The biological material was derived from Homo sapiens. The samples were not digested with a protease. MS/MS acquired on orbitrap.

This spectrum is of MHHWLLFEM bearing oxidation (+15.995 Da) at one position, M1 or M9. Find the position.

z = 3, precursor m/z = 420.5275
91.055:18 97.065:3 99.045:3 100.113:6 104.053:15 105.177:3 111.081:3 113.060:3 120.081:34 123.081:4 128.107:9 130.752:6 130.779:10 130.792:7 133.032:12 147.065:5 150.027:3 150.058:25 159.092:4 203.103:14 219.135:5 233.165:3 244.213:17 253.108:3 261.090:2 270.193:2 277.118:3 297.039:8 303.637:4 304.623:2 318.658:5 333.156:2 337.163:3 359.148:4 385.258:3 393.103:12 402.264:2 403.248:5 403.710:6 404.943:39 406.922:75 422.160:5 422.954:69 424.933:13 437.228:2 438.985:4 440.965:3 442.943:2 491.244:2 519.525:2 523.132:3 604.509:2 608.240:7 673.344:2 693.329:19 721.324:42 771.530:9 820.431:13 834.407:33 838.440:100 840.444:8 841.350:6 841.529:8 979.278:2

With the modification at M1, the peptide reads M(+15.99)HHWLLFEM. M1 fits y1 at 150.058, b5 at 721.324 and b6 at 834.407; the alternative, M9, fails to.

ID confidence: 98%
Fragment matches:
ion	m/z
b5	721.324
immonium F	120.081
b6	834.407
y1	150.058
a5	693.329
immonium M	104.053
b4	608.240
b3	422.160
immonium W	159.092
b7^2	491.244
HWL internal	437.228
y2-H2O	261.090
b4^2	304.623